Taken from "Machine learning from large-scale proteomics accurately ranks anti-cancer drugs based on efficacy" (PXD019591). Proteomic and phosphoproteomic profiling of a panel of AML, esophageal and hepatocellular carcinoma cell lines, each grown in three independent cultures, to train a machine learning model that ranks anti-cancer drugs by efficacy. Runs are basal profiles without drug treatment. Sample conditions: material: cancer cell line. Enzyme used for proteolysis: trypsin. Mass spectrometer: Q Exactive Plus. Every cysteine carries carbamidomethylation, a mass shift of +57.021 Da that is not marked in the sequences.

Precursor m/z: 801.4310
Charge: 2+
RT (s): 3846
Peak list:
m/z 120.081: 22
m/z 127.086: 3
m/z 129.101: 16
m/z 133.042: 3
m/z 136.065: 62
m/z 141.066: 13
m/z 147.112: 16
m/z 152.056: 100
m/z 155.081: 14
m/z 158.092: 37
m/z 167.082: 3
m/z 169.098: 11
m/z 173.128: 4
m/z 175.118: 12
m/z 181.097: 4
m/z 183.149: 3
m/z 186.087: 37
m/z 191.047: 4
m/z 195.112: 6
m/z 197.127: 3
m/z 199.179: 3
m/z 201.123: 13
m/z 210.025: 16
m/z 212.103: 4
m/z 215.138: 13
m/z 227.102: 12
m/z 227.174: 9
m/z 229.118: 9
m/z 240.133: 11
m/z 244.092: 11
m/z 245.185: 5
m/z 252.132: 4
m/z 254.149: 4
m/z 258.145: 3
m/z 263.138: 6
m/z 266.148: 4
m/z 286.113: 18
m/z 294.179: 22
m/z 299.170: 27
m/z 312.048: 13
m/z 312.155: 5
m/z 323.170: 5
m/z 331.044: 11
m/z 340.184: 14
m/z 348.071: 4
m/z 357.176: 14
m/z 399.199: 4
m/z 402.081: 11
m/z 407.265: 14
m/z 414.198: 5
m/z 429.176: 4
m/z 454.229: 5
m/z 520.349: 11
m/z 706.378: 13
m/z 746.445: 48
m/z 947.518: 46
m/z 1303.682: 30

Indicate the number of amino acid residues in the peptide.
Length: 14 residues.

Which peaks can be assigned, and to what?
147.112: y1 +K
294.179: y2 +F
407.265: y3 +L
520.349: y4 +L
746.445: y6 +PE
947.518: y8 +SN
1303.682: y11 +DQL
186.087: b2 +NA
299.170: b3 +L
414.198: b4 +D
129.101: y1-H2O
158.092: a2
340.184: internal PEL
357.176: internal LDQ
454.229: internal NPEL
120.081: imm F

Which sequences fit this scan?
NALDQLSNPELLFK - near certain, 99%

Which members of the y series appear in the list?
y1, y2, y3, y4, y6, y8 and y11.

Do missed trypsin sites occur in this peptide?
Missed cleavages: none.